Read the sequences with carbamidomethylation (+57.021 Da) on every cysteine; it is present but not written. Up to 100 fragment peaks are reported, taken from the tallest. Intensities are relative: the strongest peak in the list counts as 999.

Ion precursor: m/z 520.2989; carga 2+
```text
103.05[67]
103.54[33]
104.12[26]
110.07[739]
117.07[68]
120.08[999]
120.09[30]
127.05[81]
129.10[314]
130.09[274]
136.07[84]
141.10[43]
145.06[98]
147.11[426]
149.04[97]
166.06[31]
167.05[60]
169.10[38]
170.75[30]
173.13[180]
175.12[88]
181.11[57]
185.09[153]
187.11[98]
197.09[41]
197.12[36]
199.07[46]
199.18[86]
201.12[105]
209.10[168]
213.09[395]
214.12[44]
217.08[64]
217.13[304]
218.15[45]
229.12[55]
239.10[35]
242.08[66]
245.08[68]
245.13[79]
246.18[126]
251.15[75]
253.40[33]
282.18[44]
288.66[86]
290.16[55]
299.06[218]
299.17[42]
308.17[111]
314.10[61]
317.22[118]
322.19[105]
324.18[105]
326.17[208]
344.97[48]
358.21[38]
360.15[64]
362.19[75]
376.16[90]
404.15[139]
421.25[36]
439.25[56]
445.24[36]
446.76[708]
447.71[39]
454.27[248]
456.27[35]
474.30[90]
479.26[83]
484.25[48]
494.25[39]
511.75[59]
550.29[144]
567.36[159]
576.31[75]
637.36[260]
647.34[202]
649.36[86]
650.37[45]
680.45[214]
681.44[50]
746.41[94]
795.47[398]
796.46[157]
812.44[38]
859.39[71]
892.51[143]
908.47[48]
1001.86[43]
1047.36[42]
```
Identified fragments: 110.07 imm H; 120.08 imm F; 129.10 y1-H2O; 130.09 y1-NH3; 147.11 y1; 181.11 internal HA-CO; 185.09 internal PD-CO; 201.12 internal DI-CO; 209.10 internal HA; 213.09 internal PD; 217.13 a2; 229.12 internal DI; 245.13 b2; 246.18 y2; 251.15 internal IH; 308.17 internal HAV; 317.22 y3; 322.19 internal IHA; 326.17 internal PDI; 360.15 b3; 362.19 b6++; 421.25 internal IHAV; 439.25 internal PDII; 446.76 y8++; 454.27 y4; 479.26 internal DIIH; 567.36 y5; 576.31 internal PDIIH; 647.34 internal PDIIHA; 680.45 y6; 795.47 y7; 892.51 y8
Top candidate: FPDIIHAVK
Match probability: 99%
Theoretical neutral mass: 1038.5862 Da
Precursor mass error: -2.9 ppm
Explained intensity: 64%
Bond coverage: 8 of 8

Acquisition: Proteins were subjected to digestion with trypsin. Recorded with HCD fragmentation (instrument: Q Exactive).